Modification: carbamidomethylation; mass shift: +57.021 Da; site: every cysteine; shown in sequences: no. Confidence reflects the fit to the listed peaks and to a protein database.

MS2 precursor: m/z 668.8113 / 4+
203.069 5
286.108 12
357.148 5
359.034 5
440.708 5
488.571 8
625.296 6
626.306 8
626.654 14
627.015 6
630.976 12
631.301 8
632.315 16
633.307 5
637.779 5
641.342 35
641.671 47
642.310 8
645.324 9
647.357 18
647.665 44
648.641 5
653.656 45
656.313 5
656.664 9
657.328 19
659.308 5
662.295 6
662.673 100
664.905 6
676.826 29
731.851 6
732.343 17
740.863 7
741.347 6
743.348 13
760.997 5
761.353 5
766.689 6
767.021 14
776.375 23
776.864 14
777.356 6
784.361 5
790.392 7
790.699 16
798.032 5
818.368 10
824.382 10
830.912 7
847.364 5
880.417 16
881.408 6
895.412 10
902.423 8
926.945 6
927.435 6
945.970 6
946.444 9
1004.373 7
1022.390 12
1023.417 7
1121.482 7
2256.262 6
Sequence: DSTADDSKDSVAQGTTNVHSSEHAGR (high, 90%)
Modified residues: none; Theoretical neutral mass: 2671.1706 Da; Mass error: +17.0 ppm; Bonds covered: 11 of 25; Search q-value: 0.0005; From protein: Proliferation marker protein Ki-67 (MKI67, P46013); Species: Homo sapiens; Specificity: one end was not made by the enzyme; Order not shown by the fragments: D1-S2, T3-A4, D5-K8, D9-S10, G14-N17, S21-R26
Peak identities:
676.83: y13++
776.38: y15++
732.34: y14-NH3++
880.42: y8+
767.02: y22+++ 13C
743.35: y7+
1022.39: b10+
286.11: b3-H2O+
740.86: y14++
1004.37: b10-H2O+
1121.48: b11+
766.69: y22+++
926.95: y18++
731.85: y14-H2O++
656.31: y6+
847.36: b17++
203.07: b2+
440.71: y8++
357.15: b4-H2O+

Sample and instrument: The sample analysed here came from Homo sapiens. Experimental condition: strain: HK-2; material: cells; treatment: sodium oxalate. Digestion enzyme: trypsin. Instrument: Q Exactive (fragmentation by HCD).